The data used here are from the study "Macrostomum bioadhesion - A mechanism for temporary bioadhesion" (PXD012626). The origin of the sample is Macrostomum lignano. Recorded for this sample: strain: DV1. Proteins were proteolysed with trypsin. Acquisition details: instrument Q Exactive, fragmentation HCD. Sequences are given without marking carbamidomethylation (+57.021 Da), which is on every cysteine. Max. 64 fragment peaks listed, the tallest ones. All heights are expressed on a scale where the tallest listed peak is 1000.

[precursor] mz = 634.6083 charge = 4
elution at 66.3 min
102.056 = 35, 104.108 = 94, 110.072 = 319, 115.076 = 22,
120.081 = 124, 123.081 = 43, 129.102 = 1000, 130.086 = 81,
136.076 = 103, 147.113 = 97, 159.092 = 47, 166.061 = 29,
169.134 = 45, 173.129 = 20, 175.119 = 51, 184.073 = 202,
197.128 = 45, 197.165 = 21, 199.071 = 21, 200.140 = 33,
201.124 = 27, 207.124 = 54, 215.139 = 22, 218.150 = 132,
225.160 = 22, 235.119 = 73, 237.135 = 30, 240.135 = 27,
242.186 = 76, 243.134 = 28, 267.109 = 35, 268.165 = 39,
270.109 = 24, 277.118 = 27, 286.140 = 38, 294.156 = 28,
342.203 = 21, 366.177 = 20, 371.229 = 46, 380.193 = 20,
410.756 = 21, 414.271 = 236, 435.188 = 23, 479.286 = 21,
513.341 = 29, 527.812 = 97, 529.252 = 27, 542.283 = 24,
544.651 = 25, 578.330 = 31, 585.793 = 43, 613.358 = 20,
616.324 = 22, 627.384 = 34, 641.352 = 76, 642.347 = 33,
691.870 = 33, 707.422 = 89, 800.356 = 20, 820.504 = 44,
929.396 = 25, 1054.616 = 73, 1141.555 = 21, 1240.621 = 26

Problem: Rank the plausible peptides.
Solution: LKESAFEVHEIVVPHIGHVPVAK - 99%

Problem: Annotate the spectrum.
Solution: imm(E) at 102.056, imm(H) at 110.072, imm(F) at 120.081, y1-H2O at 129.102, y1-NH3 at 130.086, y1 at 147.113, y2-H2O at 200.140, y2-NH3 at 201.124, y2 at 218.150, b2-NH3 at 225.160, b2 at 242.186, PVA internal at 268.165, GHV internal at 294.156, EIV internal at 342.203, EVH internal at 366.177, b3 at 371.229, HEI internal at 380.193, y8^2+ at 410.756, y4 at 414.271, ESAF internal at 435.188, y9^2+ at 479.286, y5 at 513.341, y10^2+ at 527.812, PHIGH internal at 542.283, y15^3+ at 544.651, b10^2+ at 585.793, PHIGHV internal at 641.352, b12^2+ at 691.870, y7 at 707.422, y8 at 820.504, y10 at 1054.616

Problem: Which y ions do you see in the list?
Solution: y1, y2, y4, y5, y7, y8, y9, y10 and y15.

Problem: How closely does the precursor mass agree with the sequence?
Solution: A theoretical m/z of 634.6075 puts the error at +1.2 ppm.